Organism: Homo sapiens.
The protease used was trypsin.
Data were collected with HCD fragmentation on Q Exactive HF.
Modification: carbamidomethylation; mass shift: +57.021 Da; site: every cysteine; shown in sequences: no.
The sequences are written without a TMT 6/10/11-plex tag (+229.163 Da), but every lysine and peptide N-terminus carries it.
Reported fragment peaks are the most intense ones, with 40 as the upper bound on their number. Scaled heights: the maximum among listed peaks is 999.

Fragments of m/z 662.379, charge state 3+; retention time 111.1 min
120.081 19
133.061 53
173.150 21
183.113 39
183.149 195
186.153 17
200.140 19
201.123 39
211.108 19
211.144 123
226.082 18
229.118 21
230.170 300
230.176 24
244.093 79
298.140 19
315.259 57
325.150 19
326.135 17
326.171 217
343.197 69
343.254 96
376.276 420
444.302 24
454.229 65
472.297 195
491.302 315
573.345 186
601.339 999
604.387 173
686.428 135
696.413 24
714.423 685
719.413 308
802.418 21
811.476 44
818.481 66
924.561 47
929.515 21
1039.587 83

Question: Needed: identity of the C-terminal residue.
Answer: The residue is lysine (K).

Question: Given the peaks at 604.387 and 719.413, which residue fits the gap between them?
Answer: Gap: 115.026 | Match: aspartate (D) | Residue mass: 115.027

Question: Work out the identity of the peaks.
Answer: y1 +K (376.276), y2 +D (491.302), y3 +I (604.387), y4 +D (719.413), y5 +V (818.481), b1 +I (343.254), b2 +E (472.297), b3 +E (601.339), b4 +I (714.423), b5 +P (811.476), b6 +L (924.561), b7 +D (1039.587), y6-NH3 (929.515), b4-H2O (696.413), a1 (315.259), a2 (444.302), a3 (573.345), a4 (686.428), IP-CO internal (183.149), LD-CO internal (201.123), IP internal (211.144), LD internal (229.118), DQ internal (244.093), PLD internal (326.171), PLDQ internal (454.229), whole tag (230.170)

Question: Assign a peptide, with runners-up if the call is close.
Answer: IEEIPLDQVDIDK - very high, 99%

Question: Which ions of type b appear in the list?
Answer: b1, b2, b3, b4, b5, b6 and b7.

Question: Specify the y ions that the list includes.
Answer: y1, y2, y3, y4 and y5.